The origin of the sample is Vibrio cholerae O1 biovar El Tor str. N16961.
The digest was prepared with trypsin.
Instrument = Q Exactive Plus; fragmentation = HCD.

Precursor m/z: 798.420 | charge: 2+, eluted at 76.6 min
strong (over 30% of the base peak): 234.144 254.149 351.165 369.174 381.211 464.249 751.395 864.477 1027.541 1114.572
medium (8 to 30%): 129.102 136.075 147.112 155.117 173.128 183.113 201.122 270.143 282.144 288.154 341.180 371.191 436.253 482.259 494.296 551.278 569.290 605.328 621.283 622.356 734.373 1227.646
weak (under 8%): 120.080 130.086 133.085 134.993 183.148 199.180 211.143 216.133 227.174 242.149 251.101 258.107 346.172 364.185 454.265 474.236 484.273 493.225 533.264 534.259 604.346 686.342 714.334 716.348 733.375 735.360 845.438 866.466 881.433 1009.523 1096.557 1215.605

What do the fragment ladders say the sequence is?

The precursor ion (m/z 798.420, charge 2+) has a neutral mass of 1594.825 Da.

Take water plus a proton (19.018) as the start and read the y series from the C-terminus:
y1 147.112: +128.094 = K
y2 234.144: +87.032 = S
y3 381.211: +147.067 = F
y4 494.296: +113.085 = L/I
y5 622.356: +128.060 = Q
y6 751.395: +129.039 = E
y7 864.477: +113.082 = L/I
y8 1027.541: +163.064 = Y
y9 1114.572: +87.031 = S
y10 1227.646: +113.074 = L/I
The gap from the last y ion to the whole peptide (MH+) is 368.19, which corresponds to a gap, not read here

The b series is read from the N-terminus and starts from a proton (1.007):
b? 282.144: +281.137 = a gap, not read here
b? 369.174: +87.030 = S
b? 482.259: +113.085 = L/I
b? 569.290: +87.031 = S
b? 845.438: +276.148 = a mass that would fit L/I + Y

Putting the steps together: [gap 281.137]SLSYLEQLFSK. This is not a full sequence. L stands for leucine or isoleucine, which have the same mass.

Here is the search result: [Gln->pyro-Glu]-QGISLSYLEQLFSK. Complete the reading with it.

[Gln->pyro-Glu]-QGI accounts for the 281.137 gap (calc. 281.138).
Calculated mass 1594.824 Da; observed 1594.825 Da.

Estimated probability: 99%
Identified fragments: imm(F) at 120.08, y1-H2O at 129.10, y1-NH3 at 130.09, imm(Y) at 136.08, y1 at 147.11, internal IS-CO at 173.13, internal IS-H2O at 183.11, internal IS at 201.12, y2-H2O at 216.13, y2 at 234.14, internal QL at 242.15, internal SY at 251.10, a3 at 254.15, internal EQ at 258.11, internal SLS-H2O at 270.14, b3 at 282.14, internal SLS at 288.15, a4 at 341.18, b4-H2O at 351.17, y3-NH3 at 364.19, b4 at 369.17, internal LEQ at 371.19, y3 at 381.21, a5 at 454.27, b5-H2O at 464.25, b5 at 482.26, internal LEQL at 484.27, internal SYLE at 493.23, y4 at 494.30, b6-H2O at 551.28, b6 at 569.29, y5-H2O at 604.35, y5-NH3 at 605.33, y5 at 622.36, y6-NH3 at 734.37, y6 at 751.40, b8 at 845.44, y7 at 864.48, y8-H2O at 1009.52, y8 at 1027.54, y9-H2O at 1096.56, y9 at 1114.57, y10 at 1227.65